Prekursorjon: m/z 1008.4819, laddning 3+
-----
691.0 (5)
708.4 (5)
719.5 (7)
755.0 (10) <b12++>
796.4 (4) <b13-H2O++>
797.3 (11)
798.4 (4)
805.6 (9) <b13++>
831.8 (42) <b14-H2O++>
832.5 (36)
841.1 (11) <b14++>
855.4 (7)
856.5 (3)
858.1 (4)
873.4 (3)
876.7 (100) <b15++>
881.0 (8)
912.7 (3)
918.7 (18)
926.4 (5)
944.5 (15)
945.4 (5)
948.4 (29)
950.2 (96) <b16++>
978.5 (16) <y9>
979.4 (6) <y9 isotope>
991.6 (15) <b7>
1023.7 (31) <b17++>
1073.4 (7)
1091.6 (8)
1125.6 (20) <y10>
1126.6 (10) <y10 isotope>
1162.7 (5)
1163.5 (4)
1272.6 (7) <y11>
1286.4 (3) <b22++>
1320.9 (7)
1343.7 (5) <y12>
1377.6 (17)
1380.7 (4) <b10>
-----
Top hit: (tmt)-ATIANMC(cam)PEYGATAAFFPVDDVSIAY
P(correct): 90%
Also possible: none
Elemental formula: C134[13C]4H204N29[15N]O42S2
Monoisotopic mass: 3022.4295 Da
Explained intensity: 64%
Cleavages seen: 9 of 25
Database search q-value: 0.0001
Protein: Cytoplasmic aconitate hydratase (Aco1, Q63270)
Residues: 294-319
Taxon: Rattus norvegicus
Specificity: one end was not made by the enzyme
Order not fixed by the main ion series: A1-C7, P8-Y10, G11-A12, P18-V22, S23-Y26

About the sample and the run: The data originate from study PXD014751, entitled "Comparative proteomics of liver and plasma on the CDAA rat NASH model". Sample from Rattus norvegicus. Proteins were subjected to digestion with trypsin. Fragmentation: CID; instrument: Orbitrap Fusion Lumos. Fragments were measured at unit resolution, so match them within 0.5 m/z.